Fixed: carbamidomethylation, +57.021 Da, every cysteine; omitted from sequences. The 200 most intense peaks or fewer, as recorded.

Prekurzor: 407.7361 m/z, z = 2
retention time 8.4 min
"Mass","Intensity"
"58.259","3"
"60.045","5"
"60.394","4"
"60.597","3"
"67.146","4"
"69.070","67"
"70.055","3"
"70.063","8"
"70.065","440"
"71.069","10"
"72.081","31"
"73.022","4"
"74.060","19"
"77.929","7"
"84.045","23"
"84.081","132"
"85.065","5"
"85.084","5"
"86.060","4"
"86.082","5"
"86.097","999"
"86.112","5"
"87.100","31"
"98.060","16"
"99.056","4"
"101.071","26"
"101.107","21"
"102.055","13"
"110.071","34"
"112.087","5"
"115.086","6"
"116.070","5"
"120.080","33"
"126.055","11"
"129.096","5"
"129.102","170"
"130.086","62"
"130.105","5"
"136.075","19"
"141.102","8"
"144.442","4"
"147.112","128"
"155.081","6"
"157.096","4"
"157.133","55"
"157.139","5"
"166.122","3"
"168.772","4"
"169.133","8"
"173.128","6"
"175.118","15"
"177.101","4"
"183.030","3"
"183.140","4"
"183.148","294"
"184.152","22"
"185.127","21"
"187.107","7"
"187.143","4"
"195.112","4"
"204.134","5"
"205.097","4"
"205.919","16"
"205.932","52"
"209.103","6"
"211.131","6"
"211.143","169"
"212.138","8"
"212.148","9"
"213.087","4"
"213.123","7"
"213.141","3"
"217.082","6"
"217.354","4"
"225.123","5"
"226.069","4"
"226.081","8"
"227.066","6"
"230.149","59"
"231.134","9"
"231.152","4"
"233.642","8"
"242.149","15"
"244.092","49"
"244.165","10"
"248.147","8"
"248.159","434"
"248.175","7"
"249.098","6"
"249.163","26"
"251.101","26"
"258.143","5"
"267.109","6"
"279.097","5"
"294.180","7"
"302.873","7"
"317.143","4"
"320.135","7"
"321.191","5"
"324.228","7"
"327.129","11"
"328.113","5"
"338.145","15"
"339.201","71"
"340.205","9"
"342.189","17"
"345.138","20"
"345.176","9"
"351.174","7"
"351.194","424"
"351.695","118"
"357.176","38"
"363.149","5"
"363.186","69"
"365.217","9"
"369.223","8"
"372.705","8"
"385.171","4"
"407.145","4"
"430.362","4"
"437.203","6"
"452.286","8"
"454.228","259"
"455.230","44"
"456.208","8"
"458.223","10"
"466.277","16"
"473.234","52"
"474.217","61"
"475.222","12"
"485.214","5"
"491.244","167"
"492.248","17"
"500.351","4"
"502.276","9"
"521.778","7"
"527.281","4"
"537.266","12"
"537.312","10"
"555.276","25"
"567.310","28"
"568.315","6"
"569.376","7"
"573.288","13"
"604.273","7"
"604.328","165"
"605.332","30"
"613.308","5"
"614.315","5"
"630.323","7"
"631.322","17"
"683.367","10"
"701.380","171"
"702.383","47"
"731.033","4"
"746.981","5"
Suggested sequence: IPIQDTK, 0.99
Modifications: none
Molecular formula: C36H63N9O12
Precursor mass error: -2.4 ppm
Matched intensity: 84%
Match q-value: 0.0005
Protein: Titin (Ttn, A2ASS6)
Measured neutral mass: 813.458 Da
Peak identities:
70.065,imm. P
71.069,imm. P 13C
74.060,imm. T
84.045,imm. Q-NH3
84.081,imm. K-NH3
85.084,imm. K-NH3 13C
86.097,imm. L/I
87.100,imm. L/I 13C
101.071,imm. Q
101.107,imm. K
129.102,y1-H2O
130.086,y1-NH3
130.105,y1-H2O 13C
147.112,y1
183.148,a2
184.152,a2 13C
211.143,b2
212.148,b2 13C
217.082,int DT
230.149,y2-H2O
231.134,y2-NH3
231.152,y2-H2O 13C
242.149,int IQ
244.092,int QD
248.159,y2
249.163,y2 13C
324.228,b3
327.129,int QDT-H2O
339.201,int PIQ
340.205,int PIQ 13C
342.189,y6-H2O++
345.138,int QDT
345.176,y3-H2O
351.194,y6++
351.695,y6++ 13C
357.176,int IQD
363.186,y3
452.286,b4
454.228,int PIQD
455.230,int PIQD 13C
458.223,int IQDT
473.234,y4-H2O
474.217,y4-NH3
475.222,y4-NH3 13C
491.244,y4
492.248,y4 13C
555.276,int PIQDT
567.310,b5
568.315,b5 13C
604.328,y5
605.332,y5 13C
683.367,y6-H2O
701.380,y6
702.383,y6 13C

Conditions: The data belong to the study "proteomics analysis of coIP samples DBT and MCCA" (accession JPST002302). Taxon: Mus musculus. Conditions of this sample: genotype: wild type; treatment: anti-MCCA antibody pull-down. Protein digestion was performed with trypsin. Fragment spectra were generated by HCD and measured on Q Exactive.